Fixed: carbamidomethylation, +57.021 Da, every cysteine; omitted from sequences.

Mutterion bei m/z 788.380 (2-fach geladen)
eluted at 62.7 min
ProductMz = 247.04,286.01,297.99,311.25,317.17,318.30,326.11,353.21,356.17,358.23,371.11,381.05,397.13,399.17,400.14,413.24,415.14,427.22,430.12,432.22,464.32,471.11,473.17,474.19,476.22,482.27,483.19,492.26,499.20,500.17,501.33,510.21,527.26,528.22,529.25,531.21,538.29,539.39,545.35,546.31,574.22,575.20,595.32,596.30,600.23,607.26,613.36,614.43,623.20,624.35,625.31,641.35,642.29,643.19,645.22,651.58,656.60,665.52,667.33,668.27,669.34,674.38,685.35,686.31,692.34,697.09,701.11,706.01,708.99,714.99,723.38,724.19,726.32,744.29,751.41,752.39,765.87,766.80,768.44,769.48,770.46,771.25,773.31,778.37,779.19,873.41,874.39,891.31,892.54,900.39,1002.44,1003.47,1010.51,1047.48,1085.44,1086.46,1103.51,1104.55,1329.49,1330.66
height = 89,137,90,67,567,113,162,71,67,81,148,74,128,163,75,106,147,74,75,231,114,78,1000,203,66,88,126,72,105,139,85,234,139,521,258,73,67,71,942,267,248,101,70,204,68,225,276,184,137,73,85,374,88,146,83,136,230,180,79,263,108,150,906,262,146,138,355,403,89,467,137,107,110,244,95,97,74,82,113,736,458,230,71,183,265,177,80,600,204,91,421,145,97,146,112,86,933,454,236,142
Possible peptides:
* WKDVGVTSETPEVE (high, 99%)
Modifications: none
Intensity explained: 39%
Measured neutral mass: 1574.745 Da
Order taken from the database: W1-D3, G5-V6, T7-S8, P11-E12
Peak identities: 247.04 (y2), 430.12 (b3), 473.17 (y4), 474.19 (y4 13C), 529.25 (b4), 574.22 (y5), 575.20 (y5 13C), 667.33 (b6-H2O), 668.27 (b6-NH3), 669.34 (b6-NH3 13C), 685.35 (b6), 686.31 (b6 13C), 714.99 (b13++), 768.44 (b7-H2O), 773.31 (y7-NH3), 779.19 (precursor-H2O++), 873.41 (b8), 874.39 (b8 13C), 891.31 (y8), 1002.44 (b9), 1003.47 (b9 13C), 1047.48 (y10), 1085.44 (b10-H2O), 1103.51 (b10), 1104.55 (b10 13C), 1329.49 (b12), 1330.66 (b12 13C)

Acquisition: Source species: Thermaerobacillus caldiproteolyticus. Conditions of this sample: strain: 1A02591; material: culture supernatant (secretome); medium: casein medium (0.3% casein, 0.2% yeast extract, artificial seawater, pH 7.5); time: 12 h growth at 55°C; extract: TCA/acetone precipitated proteins, trypsin digest; genome: JAEILW000000000. Digestion of the proteins employed trypsin. Recorded with CID fragmentation (instrument: LTQ Orbitrap Elite). The fragment scans are low resolution (about ±0.5 m/z).